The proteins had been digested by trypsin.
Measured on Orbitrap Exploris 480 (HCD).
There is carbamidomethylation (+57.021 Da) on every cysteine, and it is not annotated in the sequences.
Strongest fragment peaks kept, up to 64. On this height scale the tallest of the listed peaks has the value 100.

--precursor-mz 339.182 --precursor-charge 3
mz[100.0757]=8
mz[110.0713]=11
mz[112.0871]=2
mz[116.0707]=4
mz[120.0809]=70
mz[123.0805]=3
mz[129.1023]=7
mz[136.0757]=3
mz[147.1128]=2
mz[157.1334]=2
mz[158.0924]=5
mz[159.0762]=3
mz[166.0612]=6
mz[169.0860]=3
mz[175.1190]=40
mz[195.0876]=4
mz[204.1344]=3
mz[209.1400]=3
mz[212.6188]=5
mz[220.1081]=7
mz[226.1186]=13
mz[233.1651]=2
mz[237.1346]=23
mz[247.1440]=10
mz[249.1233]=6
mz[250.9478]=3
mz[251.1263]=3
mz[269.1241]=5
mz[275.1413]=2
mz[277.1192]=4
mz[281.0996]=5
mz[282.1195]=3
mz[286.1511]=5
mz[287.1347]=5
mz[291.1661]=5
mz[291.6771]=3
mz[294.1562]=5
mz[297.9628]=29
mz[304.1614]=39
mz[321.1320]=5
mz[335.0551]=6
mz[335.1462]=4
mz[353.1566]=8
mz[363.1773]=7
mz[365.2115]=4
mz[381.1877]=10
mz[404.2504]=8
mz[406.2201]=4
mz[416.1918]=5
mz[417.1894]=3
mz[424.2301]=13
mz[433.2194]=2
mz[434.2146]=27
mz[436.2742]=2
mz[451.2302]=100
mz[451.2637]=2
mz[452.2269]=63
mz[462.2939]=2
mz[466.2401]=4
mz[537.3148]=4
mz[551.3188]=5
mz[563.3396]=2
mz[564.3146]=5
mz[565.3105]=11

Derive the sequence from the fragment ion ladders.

The neutral mass is 1014.524 Da for the 3+ precursor at m/z 339.182.

y ions in order from the C-terminus, measured from water plus a proton (19.018):
y1 175.1190: +156.1012 = R
y2 304.1614: +129.0424 = E
y3 451.2302: +147.0688 = F
y4 564.3146: +113.0844 = L/I
Remaining mass between the last y ion and MH+: 451.22 = a stretch that the mass alone does not identify

Reading the b ions from the N-terminus, with a proton (1.007) as the start:
b2 237.1346: +236.1273 = a gap consistent with H + V
b3 294.1562: +57.0216 = G
b4 381.1877: +87.0315 = S
b5 452.2269: +71.0392 = A
b6 565.3105: +113.0836 = L/I
Beyond the last b ion, up to the whole peptide (MH+, less water): 432.21 = a stretch that the mass alone does not identify

Together the steps give [236.1273 Da]GSALFER, with each open stretch written as its mass. Each L may be isoleucine.

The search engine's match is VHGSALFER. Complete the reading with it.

VH accounts for the 236.1273 gap (calc. 236.127).
The whole peptide comes to 1014.525 Da, against 1014.524 measured.

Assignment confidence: 0.99
Labelled peaks: [(175.1190, "y1"), (304.1614, "y2"), (451.2302, "y3"), (226.1186, "y3++"), (564.3146, "y4"), (237.1346, "b2"), (294.1562, "b3"), (381.1877, "b4"), (452.2269, "b5"), (565.3105, "b6"), (158.0924, "y1-NH3"), (286.1511, "y2-H2O"), (287.1347, "y2-NH3"), (433.2194, "y3-H2O"), (363.1773, "b4-H2O"), (434.2146, "b5-H2O"), (209.1400, "a2"), (424.2301, "a5"), (537.3148, "a6"), (159.0762, "SA internal"), (195.0876, "HG internal"), (249.1233, "FE-CO internal"), (277.1192, "FE internal"), (282.1195, "HGS internal"), (353.1566, "HGSA internal"), (110.0713, "imm H"), (112.0871, "imm R-NH3"), (120.0809, "imm F")]